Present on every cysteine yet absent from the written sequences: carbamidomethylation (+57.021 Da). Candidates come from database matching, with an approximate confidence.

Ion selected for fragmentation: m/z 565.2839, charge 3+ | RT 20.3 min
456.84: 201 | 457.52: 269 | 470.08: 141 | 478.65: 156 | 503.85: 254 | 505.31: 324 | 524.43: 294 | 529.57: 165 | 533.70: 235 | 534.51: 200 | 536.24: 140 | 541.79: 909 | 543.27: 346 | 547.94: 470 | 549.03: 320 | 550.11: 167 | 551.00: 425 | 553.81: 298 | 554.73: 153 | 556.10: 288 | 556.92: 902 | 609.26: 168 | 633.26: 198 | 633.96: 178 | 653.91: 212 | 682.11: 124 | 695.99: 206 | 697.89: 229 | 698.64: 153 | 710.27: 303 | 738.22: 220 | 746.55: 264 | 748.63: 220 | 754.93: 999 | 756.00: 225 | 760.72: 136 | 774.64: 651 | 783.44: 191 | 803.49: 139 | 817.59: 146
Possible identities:
1. ANNEQKRDEGYIEK | 99%
PTMs: none
Elemental formula: C70H112N22O27
Explained intensity: 39%
Bonds covered: 9 of 13
Stretches of unproven order: Q5-K6, R7-D8, G10-I12
Peaks accounted for:
ion	m/z
b8^2	478.65
y8^2	505.31
y13^3	541.79
b9^2	543.27
y5	609.26
y10^2	633.26
y11^2	697.89
b12^2	710.27
y6	738.22
y12^2	754.93
b13^2	774.64

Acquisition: The sample: organism: Azotobacter chroococcum; strain: NCIMB 8003; material: cells. The sample was digested using trypsin. Mass spectrometer Orbitrap Fusion, fragmentation CID. The fragment scans are low resolution (about ±0.5 m/z).